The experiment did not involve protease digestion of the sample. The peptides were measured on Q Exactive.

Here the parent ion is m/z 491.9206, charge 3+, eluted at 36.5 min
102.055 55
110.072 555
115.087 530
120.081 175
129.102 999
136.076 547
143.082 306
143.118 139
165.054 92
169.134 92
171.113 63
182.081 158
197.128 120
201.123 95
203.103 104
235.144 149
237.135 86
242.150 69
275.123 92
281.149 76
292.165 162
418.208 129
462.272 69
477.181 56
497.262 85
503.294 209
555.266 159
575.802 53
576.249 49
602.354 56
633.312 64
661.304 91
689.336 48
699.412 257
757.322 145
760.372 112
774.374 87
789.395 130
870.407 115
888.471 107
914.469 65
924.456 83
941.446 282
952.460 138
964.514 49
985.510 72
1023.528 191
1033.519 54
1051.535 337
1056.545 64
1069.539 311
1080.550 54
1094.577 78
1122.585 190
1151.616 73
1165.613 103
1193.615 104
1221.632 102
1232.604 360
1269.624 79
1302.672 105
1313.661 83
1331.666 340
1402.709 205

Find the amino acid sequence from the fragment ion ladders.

For the precursor at m/z 491.9206 in charge state 3+, the neutral mass is 1472.740 Da.

The y ladder begins at 19.018 (water plus a proton) and is read from the C-terminus:
y1 182.081: +163.063 = Y
y2 281.149: +99.068 = V
y3 418.208: +137.059 = H
y4 555.266: +137.058 = H
y6 757.322: +202.056 = tentatively D + S, order unknown
y7 870.407: +113.085 = L/I
y8 941.446: +71.039 = A
y9 1069.539: +128.093 = K
y10 1232.604: +163.065 = Y
y11 1331.666: +99.062 = V
y12 1402.709: +71.043 = A
Gap between the last y ion and the whole peptide (MH+): 71.04 = A

b ions: N-terminus first, starting mass one proton (1.007):
b2 143.082: +142.075 = tentatively A + A
b3 242.150: +99.068 = V
b(n) 1056.545: +814.395 = residues not identified by this step
From the last b ion up to MH+ less water: 399.19 = residues not identified by this step

The steps fix AAVYKAL{202.056}HHVY, where a mass stands for residues that they leave open. I and L are not distinguished.

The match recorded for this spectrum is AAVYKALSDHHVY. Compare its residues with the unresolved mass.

202.056: SD, 202.059 by calculation
The whole peptide comes to 1472.741 Da, against 1472.740 measured.

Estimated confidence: 99%
Ion assignments: 182.08 [y1]; 281.15 [y2]; 418.21 [y3]; 555.27 [y4]; 757.32 [y6]; 870.41 [y7]; 941.45 [y8]; 1069.54 [y9]; 1232.60 [y10]; 1331.67 [y11]; 1402.71 [y12]; 143.08 [b2]; 242.15 [b3]; 1056.55 [b10]; 1051.54 [y9-H2O]; 1313.66 [y11-H2O]; 699.41 [b7-H2O]; 115.09 [a2]; 143.12 [internal AV-CO]; 171.11 [internal AV]; 201.12 [internal LS]; 237.14 [internal HV]; 275.12 [internal HH]; 292.17 [internal YK]; 462.27 [internal AVYK]; 477.18 [internal SDHH]; 110.07 [immonium H]; 136.08 [immonium Y]